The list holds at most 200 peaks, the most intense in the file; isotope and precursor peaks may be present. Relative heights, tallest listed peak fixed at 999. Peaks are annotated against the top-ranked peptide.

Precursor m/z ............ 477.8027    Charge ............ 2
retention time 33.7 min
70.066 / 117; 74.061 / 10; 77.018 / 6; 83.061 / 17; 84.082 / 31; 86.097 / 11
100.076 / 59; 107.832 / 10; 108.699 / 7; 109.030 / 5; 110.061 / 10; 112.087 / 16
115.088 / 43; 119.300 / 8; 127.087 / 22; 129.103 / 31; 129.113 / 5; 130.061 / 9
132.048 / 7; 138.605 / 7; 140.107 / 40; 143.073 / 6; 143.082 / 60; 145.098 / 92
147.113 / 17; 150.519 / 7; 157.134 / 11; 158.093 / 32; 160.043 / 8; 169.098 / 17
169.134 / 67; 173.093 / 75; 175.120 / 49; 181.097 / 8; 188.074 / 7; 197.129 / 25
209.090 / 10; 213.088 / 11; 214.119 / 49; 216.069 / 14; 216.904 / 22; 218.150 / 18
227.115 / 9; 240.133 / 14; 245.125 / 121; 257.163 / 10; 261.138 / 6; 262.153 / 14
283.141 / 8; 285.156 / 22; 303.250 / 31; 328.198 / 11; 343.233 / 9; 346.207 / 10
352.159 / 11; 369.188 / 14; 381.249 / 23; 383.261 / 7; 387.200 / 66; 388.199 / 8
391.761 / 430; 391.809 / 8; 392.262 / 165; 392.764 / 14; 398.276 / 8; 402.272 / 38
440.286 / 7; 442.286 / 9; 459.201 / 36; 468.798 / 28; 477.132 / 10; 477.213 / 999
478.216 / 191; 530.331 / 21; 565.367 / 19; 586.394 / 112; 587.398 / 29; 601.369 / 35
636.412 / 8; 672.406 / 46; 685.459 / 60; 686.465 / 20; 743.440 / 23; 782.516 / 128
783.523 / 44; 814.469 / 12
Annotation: 147.113 (y1), 218.150 (y2), 402.272 (y3), 586.394 (y4), 685.459 (y5), 343.233 (y5++), 782.516 (y6), 391.761 (y6++), 442.286 (y7++), 173.093 (b2), 129.103 (y1-H2O), 145.098 (a2), 468.798 (prec-H2O++), 169.134 (internal PV-CO), 197.129 (internal PV), 381.249 (internal PVK[Propionyl]), 440.286 (internal K[Propionyl]K[Propionyl]A), 636.412 (internal PVK[Propionyl]K[Propionyl]A), 70.066 (imm. P), 74.061 (imm. T), 84.082 (imm. K-NH3), 392.262 (y6++ isotope), 392.764 (y6++ 2nd isotope), 587.398 (y4 isotope), 686.465 (y5 isotope), 783.523 (y6 isotope)
Candidates, best first:
1. ATPVK[Propionyl]K[Propionyl]AK, probability 0.90
Modified residues: propionylation on K5 and propionylation on K6
Calculated mass: 953.5910 Da
Matched intensity: 41%
Bond coverage: 7 of 7
Source protein: Histone H1.0 (H1-0, P07305)
Taxon: Homo sapiens
Neutral mass: 953.591 Da

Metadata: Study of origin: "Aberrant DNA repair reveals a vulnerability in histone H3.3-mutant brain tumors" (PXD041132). Taxonomy: Homo sapiens. Sample details: strain: U2OS; material: cells (histone gel bands from total extract). The digestion used trypsin. Peptides were fragmented with HCD and the spectra were recorded on Q Exactive HF.